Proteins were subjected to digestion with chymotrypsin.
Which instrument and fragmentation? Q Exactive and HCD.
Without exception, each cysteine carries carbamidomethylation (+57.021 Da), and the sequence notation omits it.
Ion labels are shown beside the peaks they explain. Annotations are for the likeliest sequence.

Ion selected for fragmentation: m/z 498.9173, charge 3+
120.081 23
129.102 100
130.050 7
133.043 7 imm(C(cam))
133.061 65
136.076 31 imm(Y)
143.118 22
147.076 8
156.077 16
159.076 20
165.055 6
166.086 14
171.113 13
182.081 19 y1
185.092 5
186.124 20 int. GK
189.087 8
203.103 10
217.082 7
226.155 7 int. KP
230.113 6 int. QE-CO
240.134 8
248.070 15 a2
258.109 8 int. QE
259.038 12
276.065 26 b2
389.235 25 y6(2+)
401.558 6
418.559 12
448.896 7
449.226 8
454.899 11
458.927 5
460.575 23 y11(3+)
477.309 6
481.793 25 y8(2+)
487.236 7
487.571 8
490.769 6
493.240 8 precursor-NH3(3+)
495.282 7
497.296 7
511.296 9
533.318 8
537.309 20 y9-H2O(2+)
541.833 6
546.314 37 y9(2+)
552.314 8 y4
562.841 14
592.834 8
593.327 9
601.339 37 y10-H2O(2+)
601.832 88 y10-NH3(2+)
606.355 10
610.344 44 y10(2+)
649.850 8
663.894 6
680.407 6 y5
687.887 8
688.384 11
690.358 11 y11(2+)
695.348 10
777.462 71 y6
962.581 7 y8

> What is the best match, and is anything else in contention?
DCQEGKPKRTLY
Probability correct: 0.99